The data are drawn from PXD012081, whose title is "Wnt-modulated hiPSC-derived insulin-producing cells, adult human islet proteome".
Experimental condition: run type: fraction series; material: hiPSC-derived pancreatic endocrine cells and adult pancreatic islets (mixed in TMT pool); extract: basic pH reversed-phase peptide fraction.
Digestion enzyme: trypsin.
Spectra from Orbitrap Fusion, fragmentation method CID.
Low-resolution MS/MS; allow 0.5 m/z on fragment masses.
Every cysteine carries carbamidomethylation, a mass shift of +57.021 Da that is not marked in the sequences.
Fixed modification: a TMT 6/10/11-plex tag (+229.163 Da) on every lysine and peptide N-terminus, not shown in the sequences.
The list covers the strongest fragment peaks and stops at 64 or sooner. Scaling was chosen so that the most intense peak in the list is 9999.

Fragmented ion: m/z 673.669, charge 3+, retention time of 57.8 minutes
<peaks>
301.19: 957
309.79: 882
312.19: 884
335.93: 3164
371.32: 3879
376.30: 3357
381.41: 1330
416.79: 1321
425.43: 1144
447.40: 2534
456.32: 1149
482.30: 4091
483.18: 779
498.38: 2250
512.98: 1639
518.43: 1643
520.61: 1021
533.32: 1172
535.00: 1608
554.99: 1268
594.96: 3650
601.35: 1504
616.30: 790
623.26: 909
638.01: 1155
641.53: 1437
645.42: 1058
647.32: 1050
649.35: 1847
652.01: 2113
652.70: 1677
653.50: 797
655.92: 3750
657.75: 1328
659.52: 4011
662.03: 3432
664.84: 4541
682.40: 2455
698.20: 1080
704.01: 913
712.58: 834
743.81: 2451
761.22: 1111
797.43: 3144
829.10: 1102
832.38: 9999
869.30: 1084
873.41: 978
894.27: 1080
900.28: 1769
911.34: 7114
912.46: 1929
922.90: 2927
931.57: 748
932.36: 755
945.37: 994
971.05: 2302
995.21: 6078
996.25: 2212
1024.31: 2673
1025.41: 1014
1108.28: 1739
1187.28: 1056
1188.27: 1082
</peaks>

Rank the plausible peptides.
ENQCAYINDSIGLHR
P(correct): 99%

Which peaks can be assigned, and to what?
312.19 (y2), 456.32 (y8 2+), 482.30 (y4), 483.18 (y4 M+1), 512.98 (y9 2+), 554.99 (b7 2+), 601.35 (b3), 682.40 (y6), 761.22 (b4), 797.43 (y7), 832.38 (b5), 911.34 (y8), 912.46 (y8 M+1), 922.90 (b14 2+), 995.21 (b6), 996.25 (b6 M+1), 1024.31 (y9), 1025.41 (y9 M+1), 1108.28 (b7)

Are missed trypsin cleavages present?
It has none.

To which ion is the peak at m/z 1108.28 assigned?
mz=1108.28; ion=b7; description=the first 7 residues (ENQCAYI), charge 1+

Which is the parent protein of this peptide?
Cysteine dioxygenase type 1 (CDO1, Q16878), residues 127 to 141.

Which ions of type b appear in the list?
b3, b4, b5, b6, b7 and b14.